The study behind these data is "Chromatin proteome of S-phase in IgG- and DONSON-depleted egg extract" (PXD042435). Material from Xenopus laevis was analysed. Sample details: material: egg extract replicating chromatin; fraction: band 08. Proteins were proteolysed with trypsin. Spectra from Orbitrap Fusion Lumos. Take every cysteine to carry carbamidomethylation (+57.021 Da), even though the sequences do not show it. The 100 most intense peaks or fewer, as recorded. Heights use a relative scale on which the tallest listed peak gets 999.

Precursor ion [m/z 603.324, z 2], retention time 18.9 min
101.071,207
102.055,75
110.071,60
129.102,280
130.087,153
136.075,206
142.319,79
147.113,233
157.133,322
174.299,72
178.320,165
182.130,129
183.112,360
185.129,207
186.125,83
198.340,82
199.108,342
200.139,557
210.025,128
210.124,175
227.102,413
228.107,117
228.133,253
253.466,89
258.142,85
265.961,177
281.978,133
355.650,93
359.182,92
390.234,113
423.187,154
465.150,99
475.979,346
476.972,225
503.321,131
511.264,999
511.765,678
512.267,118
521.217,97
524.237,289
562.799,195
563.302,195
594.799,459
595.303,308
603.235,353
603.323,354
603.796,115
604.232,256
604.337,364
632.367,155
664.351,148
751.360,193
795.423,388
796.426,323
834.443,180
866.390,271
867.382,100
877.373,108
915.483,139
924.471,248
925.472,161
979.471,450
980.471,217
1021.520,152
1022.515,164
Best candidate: LAPEYEIAATK [confident, 99%]
Molecular formula: C55H88N12O18; Share of listed intensity explained: 37%; Protein's organism: Xenopus laevis; Measured neutral mass: 1204.633 Da
Peak annotations: [(102.055, "E immonium"), (129.102, "y1-H2O"), (130.087, "y1-NH3"), (136.075, "Y immonium"), (147.113, "y1"), (157.133, "a2"), (185.129, "b2"), (390.234, "y4"), (503.321, "y5"), (511.264, "y9 2+"), (511.765, "y9 2+ isotope"), (512.267, "y9 2+ 2nd isotope"), (603.323, "parent 2+"), (632.367, "y6"), (795.423, "y7"), (796.426, "y7 isotope"), (924.471, "y8"), (925.472, "y8 isotope"), (1021.520, "y9"), (1022.515, "y9 isotope")]